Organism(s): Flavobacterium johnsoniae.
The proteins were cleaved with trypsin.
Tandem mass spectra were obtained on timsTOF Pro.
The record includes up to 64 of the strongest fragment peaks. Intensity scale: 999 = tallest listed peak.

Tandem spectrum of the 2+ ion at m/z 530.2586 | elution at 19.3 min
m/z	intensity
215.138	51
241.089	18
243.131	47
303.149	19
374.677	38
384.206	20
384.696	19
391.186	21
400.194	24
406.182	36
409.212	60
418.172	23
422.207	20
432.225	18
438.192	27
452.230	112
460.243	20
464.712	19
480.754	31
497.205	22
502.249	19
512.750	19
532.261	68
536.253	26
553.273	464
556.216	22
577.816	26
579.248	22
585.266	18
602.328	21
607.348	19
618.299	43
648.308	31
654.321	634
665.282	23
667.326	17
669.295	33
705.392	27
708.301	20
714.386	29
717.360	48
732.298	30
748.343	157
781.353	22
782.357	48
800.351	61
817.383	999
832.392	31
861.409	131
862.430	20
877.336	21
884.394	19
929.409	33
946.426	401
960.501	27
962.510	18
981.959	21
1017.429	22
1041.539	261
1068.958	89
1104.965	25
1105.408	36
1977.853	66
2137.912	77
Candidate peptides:
1) LEYTTNYR [high, 99%]
PTMs: none | Theoretical neutral mass: 1058.5033 Da | Mass error: -0.6 ppm | Intensity explained: 58% | Measured neutral mass: 1058.503 Da | Order taken from the database: N6-R8
Fragment assignments:
215.138	51	a2
241.089	18	?
243.131	47	b2
303.149	19	?
374.677	38	?
384.206	20	?
384.696	19	?
391.186	21	?
400.194	24	y6-H2O++
406.182	36	?
409.212	60	?
418.172	23	?
422.207	20	?
432.225	18	?
438.192	27	?
452.230	112	y3
460.243	20	?
464.712	19	y7-H2O++
480.754	31	?
497.205	22	?
502.249	19	?
512.750	19	?
532.261	68	?
536.253	26	?
553.273	464	y4
556.216	22	?
577.816	26	?
579.248	22	?
585.266	18	?
602.328	21	?
607.348	19	?
618.299	43	?
648.308	31	?
654.321	634	y5
665.282	23	?
667.326	17	?
669.295	33	?
705.392	27	?
708.301	20	?
714.386	29	?
717.360	48	?
732.298	30	?
748.343	157	?
781.353	22	?
782.357	48	?
800.351	61	y6-NH3
817.383	999	y6
832.392	31	?
861.409	131	?
862.430	20	?
877.336	21	?
884.394	19	?
929.409	33	?
946.426	401	y7
960.501	27	?
962.510	18	?
981.959	21	?
1017.429	22	?
1041.539	261	?
1068.958	89	?
1104.965	25	?
1105.408	36	?
1977.853	66	?
2137.912	77	?